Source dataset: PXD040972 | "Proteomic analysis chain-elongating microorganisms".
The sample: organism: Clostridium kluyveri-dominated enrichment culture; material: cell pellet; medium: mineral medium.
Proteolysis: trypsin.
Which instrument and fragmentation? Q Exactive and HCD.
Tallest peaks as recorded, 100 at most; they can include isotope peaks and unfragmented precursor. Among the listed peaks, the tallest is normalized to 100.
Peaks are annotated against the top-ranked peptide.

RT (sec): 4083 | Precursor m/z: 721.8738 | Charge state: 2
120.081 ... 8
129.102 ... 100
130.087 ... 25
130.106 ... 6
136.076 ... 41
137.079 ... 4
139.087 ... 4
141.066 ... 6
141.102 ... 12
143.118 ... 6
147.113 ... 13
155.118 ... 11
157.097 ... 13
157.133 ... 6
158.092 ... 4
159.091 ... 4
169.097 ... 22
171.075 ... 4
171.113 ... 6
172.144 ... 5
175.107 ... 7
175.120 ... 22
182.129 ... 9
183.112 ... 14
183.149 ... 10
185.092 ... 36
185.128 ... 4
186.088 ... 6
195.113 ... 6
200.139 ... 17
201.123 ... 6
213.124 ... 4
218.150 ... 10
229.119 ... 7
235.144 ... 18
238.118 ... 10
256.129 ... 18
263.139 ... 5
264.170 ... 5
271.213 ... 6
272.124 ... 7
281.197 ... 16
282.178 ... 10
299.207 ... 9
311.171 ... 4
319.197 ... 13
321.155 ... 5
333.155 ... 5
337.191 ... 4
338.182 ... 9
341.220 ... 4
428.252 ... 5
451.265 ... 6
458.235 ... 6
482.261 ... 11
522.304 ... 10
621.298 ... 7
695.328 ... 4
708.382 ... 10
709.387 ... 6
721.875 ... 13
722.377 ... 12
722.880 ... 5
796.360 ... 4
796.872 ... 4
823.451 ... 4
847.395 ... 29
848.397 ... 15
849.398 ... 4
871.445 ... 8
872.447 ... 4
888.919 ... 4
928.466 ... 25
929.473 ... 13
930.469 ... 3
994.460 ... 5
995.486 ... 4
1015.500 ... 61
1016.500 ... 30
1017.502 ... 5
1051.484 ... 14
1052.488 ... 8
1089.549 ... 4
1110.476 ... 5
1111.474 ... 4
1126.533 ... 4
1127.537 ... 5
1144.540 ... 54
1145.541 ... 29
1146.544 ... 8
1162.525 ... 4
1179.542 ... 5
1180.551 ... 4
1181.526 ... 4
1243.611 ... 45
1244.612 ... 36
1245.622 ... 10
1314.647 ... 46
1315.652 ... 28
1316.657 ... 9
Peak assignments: 175.120: y1; 338.182: y2; 451.265: y3; 522.304: y4; 708.382: y5; 871.445: y6; 928.466: y7; 1015.500: y8; 1144.540: y9; 1243.611: y10; 1314.647: y11; 200.139: b2; 299.207: b3; 428.252: b4; 158.092: y1-NH3; 321.155: y2-NH3; 1126.533: y9-H2O; 182.129: b2-H2O; 183.112: b2-NH3; 281.197: b3-H2O; 282.178: b3-NH3; 172.144: a2; 271.213: a3; 721.875: p 2+; 143.118: AV-CO internal; 157.133: AL-CO internal; 171.113: AV internal; 185.128: AL internal; 201.123: VE-CO internal; 229.119: VE internal; 136.076: Imm-Y; 159.091: Imm-W; 137.079: Imm-Y M+1; 709.387: y5 M+1; 722.377: p 2+ M+1; 722.880: p 2+ M+2; 872.447: y6 M+1; 929.473: y7 M+1; 930.469: y7 M+2; 1016.500: y8 M+1; 1017.502: y8 M+2; 1127.537: y9-H2O M+1; 1145.541: y9 M+1; 1146.544: y9 M+2; 1244.612: y10 M+1; 1245.622: y10 M+2; 1315.652: y11 M+1; 1316.657: y11 M+2
Putative IDs:
* KAVESGYWALYR, almost certain, 99%
Molecular formula: C68H99N17O18
Calculated mass: 1441.7354 Da
Precursor mass error: -1.6 ppm
Bonds covered: 11 of 11
Measured neutral mass: 1441.733 Da